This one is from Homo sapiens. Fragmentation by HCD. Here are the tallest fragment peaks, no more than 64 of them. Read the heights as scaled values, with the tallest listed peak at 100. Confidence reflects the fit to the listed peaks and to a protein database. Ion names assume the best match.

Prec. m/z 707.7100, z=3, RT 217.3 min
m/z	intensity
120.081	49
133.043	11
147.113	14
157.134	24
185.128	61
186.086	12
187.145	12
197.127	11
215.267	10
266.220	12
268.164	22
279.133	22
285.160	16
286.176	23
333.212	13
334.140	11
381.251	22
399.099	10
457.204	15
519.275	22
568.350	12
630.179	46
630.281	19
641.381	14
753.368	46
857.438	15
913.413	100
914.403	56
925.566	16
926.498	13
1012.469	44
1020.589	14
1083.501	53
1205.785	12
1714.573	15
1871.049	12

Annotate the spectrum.
y1+ +K = 147.113, y3+ +SV = 333.212, y5+ +GE = 519.275, y7+ +SF = 753.368, y8+ +C(+57.02) = 913.413, y8++ = 457.204, y9+ +V = 1012.469, y10+ +A = 1083.501, b2+ +AL = 185.128, b3+ +T = 286.176, b6+ +LLE = 641.381, b3-H2O+ = 268.164, b4-H2O+ = 381.251, b10-H2O+ = 1020.589, a2+ = 157.134, int(GQ) = 186.086, int(FGE) = 334.140, imm F = 120.081, imm C(cam) = 133.043

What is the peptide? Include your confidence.
ALTLLEVGQIAVC(+57.02)SFGESVK
Est. probability: 90%

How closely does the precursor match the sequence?
The mass error is -5.0 ppm, as the calculated m/z is 707.7135.

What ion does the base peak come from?
mz=913.413; ion=y8+; description=the last 8 residues (CSFGESVK), charge 1+

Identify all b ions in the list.
b2, b3 and b6.